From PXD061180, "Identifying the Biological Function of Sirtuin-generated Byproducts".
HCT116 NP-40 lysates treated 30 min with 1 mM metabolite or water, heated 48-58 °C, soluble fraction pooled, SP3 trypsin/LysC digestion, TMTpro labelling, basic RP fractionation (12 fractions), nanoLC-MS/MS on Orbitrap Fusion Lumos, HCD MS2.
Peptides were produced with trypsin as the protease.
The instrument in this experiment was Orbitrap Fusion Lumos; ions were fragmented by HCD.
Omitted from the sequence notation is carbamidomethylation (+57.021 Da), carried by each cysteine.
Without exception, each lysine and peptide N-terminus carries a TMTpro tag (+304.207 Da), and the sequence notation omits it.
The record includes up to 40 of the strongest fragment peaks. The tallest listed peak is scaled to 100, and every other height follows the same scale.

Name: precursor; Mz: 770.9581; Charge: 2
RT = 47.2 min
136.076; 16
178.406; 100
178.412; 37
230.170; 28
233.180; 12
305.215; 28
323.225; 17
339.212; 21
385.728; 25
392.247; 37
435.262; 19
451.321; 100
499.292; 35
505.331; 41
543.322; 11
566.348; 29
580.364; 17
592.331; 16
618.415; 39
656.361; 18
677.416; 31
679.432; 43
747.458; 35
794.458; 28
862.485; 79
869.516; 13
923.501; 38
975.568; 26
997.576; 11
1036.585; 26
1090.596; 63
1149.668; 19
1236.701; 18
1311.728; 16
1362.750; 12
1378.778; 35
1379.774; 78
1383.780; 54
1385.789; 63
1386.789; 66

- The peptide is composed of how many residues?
  8 residues long.

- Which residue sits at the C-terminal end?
  The residue is lysine (K).

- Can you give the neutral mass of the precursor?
  1539.902 Da, obtained as 2 × (m/z − 1.00728).

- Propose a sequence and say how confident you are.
  SLIEDIDK
Posterior probability: 99%

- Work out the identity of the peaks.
  305.215 whole tag
392.247 b(1)
451.321 y(1)
505.331 b(2)
566.348 y(2)
618.415 b(3)
679.432 y(3)
747.458 b(4)
794.458 y(4)
862.485 b(5)
923.501 y(5)
975.568 b(6)
1036.585 y(6)
1090.596 b(7)
1149.668 y(7)

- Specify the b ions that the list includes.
  b1, b2, b3, b4, b5, b6 and b7.

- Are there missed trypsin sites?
  Count: 0.